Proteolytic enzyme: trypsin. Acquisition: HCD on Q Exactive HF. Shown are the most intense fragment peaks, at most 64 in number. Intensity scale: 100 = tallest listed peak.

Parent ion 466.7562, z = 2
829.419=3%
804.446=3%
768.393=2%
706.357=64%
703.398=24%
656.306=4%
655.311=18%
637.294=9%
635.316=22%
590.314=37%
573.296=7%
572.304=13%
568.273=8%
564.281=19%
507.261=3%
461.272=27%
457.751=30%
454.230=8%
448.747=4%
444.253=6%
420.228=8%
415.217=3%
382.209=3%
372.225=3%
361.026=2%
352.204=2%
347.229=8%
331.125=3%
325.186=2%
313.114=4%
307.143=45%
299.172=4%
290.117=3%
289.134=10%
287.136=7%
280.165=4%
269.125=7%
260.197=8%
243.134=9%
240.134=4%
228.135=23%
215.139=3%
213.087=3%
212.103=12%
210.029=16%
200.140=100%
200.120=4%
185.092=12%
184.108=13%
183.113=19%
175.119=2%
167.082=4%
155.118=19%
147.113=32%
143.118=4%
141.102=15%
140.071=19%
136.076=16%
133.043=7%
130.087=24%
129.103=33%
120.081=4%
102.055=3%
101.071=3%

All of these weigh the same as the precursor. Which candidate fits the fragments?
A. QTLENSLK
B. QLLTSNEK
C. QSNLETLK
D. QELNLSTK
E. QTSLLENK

A
Ion types: b and y; matched: 8 for A, 2 for B, 3 for C, 2 for D and 4 for E.

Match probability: 99%
Marked peaks: 147.11 -> y1+ | 260.20 -> y2+ | 347.23 -> y3+ | 461.27 -> y4+ | 590.31 -> y5+ | 703.40 -> y6+ | 352.20 -> y6++ | 804.45 -> y7+ | 129.10 -> y1-H2O+ | 130.09 -> y1-NH3+ | 572.30 -> y5-H2O+ | 212.10 -> b2-H2O+ | 213.09 -> b2-NH3+ | 325.19 -> b3-H2O+ | 454.23 -> b4-H2O+ | 568.27 -> b5-H2O+ | 655.31 -> b6-H2O+ | 768.39 -> b7-H2O+ | 101.07 -> a1+ | 457.75 -> prec-H2O++ | 313.11 -> int(ENS-H2O) | 331.13 -> int(ENS) | 102.06 -> immonium E
Another precursor seems to contribute: NIAAGSIC[+57.0215]K, charge 2, m/z 467.24; its peaks: 228.14 -> b2+ | 299.17 -> b3+ | 307.14 -> y2+ | 420.23 -> y3+ | 507.26 -> y4+ | 564.28 -> y5+ | 635.32 -> y6+ | 706.36 -> y7+